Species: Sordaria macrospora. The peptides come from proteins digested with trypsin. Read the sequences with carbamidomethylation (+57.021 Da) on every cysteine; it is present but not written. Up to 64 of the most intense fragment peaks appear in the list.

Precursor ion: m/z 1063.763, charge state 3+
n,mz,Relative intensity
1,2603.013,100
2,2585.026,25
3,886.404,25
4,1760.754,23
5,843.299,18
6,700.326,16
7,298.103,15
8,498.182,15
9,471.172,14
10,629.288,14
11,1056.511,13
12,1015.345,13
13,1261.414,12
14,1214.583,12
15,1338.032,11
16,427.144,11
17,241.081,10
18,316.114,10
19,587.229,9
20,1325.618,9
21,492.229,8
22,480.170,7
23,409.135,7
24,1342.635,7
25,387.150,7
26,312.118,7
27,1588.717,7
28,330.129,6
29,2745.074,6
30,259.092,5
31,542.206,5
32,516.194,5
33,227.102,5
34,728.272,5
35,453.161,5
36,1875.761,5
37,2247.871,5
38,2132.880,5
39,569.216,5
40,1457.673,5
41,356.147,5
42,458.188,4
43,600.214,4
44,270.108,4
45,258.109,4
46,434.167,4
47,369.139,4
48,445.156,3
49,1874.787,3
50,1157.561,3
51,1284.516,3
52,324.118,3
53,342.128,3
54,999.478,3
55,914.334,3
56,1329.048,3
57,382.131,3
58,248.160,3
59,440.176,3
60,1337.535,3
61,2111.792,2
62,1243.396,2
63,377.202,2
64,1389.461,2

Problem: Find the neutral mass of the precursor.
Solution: 3188.267 Da, i.e. (m/z − 1.00728) × 3.

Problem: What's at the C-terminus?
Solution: Lysine (K).

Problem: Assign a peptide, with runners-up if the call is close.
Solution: EGEEAAPEEDEQDGDMDQGTGIWAHDETK, probability 0.98

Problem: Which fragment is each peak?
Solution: 227.102 int PE; 241.081 int EE-H2O; 248.160 y2; 258.109 int EQ; 259.092 int EE; 298.103 b3-H2O; 312.118 int EEA-H2O; 316.114 b3; 330.129 int EEA; 356.147 int PEE; 377.202 y3; 387.150 int GEEA; 427.144 b4-H2O; 445.156 b4; 471.172 int PEED; 492.229 y4; 498.182 b5-H2O; 516.194 b5; 569.216 b6-H2O; 587.229 b6; 600.214 int PEEDE; 629.288 y5; 700.326 y6; 728.272 int PEEDEQ; 886.404 y7; 999.478 y8; 1056.511 y9; 1157.561 y10; 1214.583 y11; 1325.618 y12-NH3; 1337.535 y24++; 1342.635 y12; 1457.673 y13; 1588.717 y14; 1760.754 y16; 1875.761 y17; 2132.880 y19; 2585.026 y23-H2O

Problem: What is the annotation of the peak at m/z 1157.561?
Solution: Identity of m/z 1157.561: y10 - the last 10 residues (TGIWAHDETK), charge 1+.